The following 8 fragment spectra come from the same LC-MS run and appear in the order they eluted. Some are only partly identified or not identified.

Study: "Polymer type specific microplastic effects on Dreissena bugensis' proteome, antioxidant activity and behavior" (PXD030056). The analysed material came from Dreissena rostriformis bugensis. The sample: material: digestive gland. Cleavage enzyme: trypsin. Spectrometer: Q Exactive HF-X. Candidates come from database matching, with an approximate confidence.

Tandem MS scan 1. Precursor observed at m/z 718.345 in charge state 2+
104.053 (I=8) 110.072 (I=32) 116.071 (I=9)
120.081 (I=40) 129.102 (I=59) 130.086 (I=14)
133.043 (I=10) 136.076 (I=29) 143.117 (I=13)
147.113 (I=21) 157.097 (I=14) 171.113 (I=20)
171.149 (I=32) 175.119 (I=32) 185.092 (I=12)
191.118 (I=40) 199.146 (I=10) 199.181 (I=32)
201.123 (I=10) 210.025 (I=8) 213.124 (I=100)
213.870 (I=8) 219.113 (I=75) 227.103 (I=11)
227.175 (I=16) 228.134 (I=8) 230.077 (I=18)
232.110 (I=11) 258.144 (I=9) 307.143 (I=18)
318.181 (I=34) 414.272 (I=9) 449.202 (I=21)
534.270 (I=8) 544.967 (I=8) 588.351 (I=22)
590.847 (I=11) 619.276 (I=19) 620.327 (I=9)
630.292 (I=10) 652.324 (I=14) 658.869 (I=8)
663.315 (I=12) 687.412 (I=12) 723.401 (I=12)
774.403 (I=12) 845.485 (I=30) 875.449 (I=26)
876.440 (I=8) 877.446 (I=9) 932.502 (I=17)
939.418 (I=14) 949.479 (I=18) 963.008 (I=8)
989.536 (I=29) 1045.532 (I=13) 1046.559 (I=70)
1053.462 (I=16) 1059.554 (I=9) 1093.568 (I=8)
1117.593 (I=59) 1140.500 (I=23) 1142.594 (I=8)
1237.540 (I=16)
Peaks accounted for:
ion	m/z
y1 +K	147.113
y7	774.403
y8 +T	875.449
y10 +AI	1059.554
y12++ +PM(ox)	652.324
y1-H2O	129.102
y1-NH3	130.086
y2-H2O	258.144
imm(M)	104.053
Best hit: MPM(ox)AITAENLAEK as its M+1 isotope
P(correct): 40%

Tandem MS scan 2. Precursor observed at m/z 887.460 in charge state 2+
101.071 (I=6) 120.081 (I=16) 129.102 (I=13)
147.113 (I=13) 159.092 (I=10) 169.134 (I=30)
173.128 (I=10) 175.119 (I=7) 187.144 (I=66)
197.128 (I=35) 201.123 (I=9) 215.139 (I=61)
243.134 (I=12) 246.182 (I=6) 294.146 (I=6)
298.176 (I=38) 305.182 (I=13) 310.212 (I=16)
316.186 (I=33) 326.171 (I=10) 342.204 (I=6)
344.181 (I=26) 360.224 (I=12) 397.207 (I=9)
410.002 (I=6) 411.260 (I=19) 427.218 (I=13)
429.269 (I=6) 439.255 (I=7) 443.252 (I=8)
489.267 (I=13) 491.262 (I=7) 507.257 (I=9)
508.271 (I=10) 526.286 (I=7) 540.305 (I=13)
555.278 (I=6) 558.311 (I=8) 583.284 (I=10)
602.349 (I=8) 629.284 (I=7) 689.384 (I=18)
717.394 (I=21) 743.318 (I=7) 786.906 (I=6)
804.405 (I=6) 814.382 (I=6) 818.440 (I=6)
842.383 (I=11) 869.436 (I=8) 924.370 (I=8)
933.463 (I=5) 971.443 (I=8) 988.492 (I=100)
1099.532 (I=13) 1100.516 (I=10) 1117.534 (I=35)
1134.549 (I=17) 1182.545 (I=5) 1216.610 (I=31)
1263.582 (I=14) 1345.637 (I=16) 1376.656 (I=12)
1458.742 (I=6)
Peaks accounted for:
ion	m/z
y1 +K	147.113
y6	689.384
y7 +E	818.440
y8 +D	933.463
y12	1345.637
y13 +L	1458.742
b2 +TL	215.139
b3 +T	316.186
b4 +L	429.269
y1-H2O	129.102
b2-H2O	197.128
b3-H2O	298.176
b4-H2O	411.260
a2	187.144
imm(Q)	101.071
Best hit: TLTLPISDDELE(me)GTQK
P(correct): 35%

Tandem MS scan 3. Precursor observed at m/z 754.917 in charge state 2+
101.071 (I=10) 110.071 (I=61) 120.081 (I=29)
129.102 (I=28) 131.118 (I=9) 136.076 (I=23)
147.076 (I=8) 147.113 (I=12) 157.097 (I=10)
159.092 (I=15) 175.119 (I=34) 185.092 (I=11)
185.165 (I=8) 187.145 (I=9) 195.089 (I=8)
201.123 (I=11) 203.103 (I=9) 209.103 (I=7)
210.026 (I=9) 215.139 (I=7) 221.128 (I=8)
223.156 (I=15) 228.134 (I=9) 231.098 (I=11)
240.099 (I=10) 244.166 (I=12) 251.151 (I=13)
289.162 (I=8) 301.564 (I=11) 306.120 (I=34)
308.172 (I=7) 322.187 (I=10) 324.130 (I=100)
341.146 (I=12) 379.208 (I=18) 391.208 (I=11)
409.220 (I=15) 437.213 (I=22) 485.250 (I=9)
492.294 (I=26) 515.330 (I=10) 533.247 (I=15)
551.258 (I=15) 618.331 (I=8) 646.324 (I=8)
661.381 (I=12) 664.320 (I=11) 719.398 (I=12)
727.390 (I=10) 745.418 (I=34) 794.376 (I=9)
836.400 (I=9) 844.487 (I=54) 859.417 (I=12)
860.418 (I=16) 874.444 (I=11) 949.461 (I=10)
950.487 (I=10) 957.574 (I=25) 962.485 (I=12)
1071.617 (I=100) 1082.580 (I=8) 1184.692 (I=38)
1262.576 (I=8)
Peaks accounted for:
ion	m/z
y1 +R	175.119
y2 +N	289.162
y4 +LI	515.330
y6 +TE	745.418
y7 +V	844.487
y8 +I	957.574
y9 +N	1071.617
y10 +I	1184.692
y11++ +H	661.381
b3 +EGH	324.130
b4 +I	437.213
b5 +N	551.258
b3-H2O	306.120
b5-H2O	533.247
b6-H2O	646.324
a4	409.220
int. GH	195.089
int. VT	201.123
int. TE-CO	203.103
int. HI-CO	223.156
int. IN	228.134
int. TE	231.098
int. HI	251.151
int. GHI	308.172
imm(H)	110.071
Best hit: EGHINIVTELINR as its M+1 isotope
P(correct): 99%
Explained intensity: 59%

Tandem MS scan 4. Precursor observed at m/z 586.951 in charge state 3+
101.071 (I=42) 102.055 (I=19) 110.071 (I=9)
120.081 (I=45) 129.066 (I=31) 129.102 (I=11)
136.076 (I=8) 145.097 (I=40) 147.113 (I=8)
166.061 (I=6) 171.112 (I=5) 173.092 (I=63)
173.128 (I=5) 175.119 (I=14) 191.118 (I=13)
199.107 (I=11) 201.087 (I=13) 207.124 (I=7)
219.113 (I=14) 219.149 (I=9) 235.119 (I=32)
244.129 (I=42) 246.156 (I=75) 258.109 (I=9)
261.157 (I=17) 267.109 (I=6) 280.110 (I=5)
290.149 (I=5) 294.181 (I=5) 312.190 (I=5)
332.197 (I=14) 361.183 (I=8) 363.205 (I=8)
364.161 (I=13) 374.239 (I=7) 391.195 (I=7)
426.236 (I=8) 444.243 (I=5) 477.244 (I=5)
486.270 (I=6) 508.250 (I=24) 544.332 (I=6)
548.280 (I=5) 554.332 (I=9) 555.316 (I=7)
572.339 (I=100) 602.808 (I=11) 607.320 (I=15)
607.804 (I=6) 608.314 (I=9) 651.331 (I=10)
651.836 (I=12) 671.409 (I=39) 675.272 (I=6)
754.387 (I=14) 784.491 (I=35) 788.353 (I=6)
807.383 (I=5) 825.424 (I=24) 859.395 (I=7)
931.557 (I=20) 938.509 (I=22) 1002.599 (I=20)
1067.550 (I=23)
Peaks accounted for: no ion series assigned
Best hit: unidentified

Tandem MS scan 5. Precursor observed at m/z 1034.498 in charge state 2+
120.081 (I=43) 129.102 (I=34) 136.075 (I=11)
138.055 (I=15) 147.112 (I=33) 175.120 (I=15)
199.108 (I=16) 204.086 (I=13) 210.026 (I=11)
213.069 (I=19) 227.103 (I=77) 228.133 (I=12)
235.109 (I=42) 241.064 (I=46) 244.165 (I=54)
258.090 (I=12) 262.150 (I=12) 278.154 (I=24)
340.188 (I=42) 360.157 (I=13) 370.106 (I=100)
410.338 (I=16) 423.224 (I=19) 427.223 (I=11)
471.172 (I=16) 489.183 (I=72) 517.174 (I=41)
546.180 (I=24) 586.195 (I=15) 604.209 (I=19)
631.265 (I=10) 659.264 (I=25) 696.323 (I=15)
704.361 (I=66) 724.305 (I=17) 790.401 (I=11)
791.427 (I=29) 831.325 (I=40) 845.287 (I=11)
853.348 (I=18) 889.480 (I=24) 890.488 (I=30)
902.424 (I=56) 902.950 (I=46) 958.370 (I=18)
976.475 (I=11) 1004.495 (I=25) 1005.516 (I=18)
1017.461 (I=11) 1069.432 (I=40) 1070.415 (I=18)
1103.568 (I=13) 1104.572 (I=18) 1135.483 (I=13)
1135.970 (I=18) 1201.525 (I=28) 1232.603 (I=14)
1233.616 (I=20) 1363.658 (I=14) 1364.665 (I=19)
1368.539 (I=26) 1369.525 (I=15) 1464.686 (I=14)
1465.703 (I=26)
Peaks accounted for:
ion	m/z
y1 +K	147.112
y2 +M	278.154
y6	704.361
y8 +GK	889.480
y9 +D	1004.495
y10 +V	1103.568
y11 +E	1232.603
y12 +M	1363.658
y13 +T	1464.686
b3 +DFP	360.157
y1-H2O	129.102
a2	235.109
imm(F)	120.081
y8 isotope	890.488
y10 isotope	1104.572
y11 isotope	1233.616
y12 isotope	1364.665
Best hit: DFPELTMEVDGKPESIMK as its M+2 isotope
P(correct): 99%
Explained intensity: 27%

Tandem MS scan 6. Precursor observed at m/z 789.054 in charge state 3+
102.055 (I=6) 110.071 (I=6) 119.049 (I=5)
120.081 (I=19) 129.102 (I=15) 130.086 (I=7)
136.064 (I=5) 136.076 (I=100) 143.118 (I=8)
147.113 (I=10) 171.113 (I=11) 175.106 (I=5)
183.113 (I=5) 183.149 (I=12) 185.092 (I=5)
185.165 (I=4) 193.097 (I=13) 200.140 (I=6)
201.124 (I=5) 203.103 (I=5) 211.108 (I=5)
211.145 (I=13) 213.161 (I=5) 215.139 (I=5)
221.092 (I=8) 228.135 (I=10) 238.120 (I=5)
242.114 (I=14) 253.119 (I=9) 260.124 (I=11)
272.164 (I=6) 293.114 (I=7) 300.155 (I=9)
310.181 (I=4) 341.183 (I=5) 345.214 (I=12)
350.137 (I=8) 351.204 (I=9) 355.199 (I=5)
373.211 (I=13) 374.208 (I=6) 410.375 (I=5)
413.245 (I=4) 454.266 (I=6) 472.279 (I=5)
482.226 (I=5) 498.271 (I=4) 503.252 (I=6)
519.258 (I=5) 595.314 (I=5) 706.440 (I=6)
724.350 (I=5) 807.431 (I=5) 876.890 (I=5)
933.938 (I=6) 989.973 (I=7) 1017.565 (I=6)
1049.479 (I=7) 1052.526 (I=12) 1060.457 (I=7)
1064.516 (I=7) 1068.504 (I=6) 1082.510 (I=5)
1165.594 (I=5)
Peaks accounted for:
ion	m/z
y1 +K	147.113
y3 +GF	351.204
y4 +F	498.271
y17++	1068.504
b2 +LN	228.135
y1-H2O	129.102
y1-NH3	130.086
b2-NH3	211.108
a2	200.140
imm(F)	120.081
imm(Y)	136.076
Best hit: LNSAIIYDRDYTYNYFGFK as its M+2 isotope
P(correct): 55%

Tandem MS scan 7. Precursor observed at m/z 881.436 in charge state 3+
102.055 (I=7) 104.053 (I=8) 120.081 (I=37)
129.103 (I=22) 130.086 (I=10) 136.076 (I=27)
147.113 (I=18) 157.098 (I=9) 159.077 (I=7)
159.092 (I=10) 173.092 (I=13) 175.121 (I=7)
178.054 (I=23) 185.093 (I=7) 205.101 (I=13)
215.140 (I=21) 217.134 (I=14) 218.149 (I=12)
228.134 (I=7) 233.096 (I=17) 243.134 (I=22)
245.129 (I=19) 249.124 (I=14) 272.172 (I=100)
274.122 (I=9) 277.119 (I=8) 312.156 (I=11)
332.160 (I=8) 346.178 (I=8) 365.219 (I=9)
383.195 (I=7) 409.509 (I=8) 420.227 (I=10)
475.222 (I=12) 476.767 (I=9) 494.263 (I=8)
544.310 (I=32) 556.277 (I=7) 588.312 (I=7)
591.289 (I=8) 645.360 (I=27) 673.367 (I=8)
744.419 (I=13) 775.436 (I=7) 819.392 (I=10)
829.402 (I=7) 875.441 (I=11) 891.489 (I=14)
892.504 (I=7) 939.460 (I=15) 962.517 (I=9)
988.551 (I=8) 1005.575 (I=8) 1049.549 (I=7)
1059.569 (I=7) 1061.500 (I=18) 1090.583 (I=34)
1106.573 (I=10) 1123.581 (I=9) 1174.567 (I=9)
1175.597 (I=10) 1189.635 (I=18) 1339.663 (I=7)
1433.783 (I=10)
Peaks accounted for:
ion	m/z
y1 +K	147.113
y2 +A	218.149
y3 +F	365.219
y4 +E	494.263
y8	939.460
y10 +AL	1123.581
y12 +SE	1339.663
b2 +EL	243.134
y1-H2O	129.103
y1-NH3	130.086
y9-CH4SO	988.551
b3-H2O	312.156
b4-H2O	383.195
a1	102.055
a2	215.140
imm(M)	104.053
imm(F)	120.081
Best hit: ELSAQATGSNTGALSEALNM(ox)ALEFAK as its M+2 isotope
P(correct): 90%
Explained intensity: 26%

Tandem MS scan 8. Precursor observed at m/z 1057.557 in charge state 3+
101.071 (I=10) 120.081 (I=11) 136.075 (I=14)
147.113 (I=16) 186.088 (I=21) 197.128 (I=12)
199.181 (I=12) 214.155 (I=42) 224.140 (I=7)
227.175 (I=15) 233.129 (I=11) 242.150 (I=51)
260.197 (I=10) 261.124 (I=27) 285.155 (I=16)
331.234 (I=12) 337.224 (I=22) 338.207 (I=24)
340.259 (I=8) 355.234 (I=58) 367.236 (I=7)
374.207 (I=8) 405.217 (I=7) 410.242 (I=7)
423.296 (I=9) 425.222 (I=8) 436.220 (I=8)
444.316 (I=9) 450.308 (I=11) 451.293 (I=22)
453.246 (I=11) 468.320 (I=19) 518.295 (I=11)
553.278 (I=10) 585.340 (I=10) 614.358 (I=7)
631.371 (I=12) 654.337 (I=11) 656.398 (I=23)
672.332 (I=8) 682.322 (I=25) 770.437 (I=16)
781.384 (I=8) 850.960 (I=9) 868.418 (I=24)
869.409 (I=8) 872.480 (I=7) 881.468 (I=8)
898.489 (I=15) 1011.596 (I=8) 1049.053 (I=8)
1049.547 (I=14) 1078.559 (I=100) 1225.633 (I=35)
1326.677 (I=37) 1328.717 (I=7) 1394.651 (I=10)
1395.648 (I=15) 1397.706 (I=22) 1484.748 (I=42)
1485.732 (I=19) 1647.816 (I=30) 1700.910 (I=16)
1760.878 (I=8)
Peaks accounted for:
ion	m/z
y1 +K	147.113
y2 +L	260.197
y3 +A	331.234
y4 +L	444.316
y6 +PD	656.398
y8 +QN	898.489
y9 +L	1011.596
y15	1700.910
y15++	850.960
b2 +GQ	186.088
b3 +V	285.155
b8	770.437
b7-NH3	654.337
b9-H2O	881.468
imm(Q)	101.071
imm(Y)	136.075
Best hit: GQVLSVSVEEDNIVPYITNTLQNPDLALK as its M+1 isotope
P(correct): 75%
Could also be: GQVLSVSVEEDN(deam)IVPYITNTLQNPDLALK [15%]
The extra dalton could be deamidation or an isotope peak.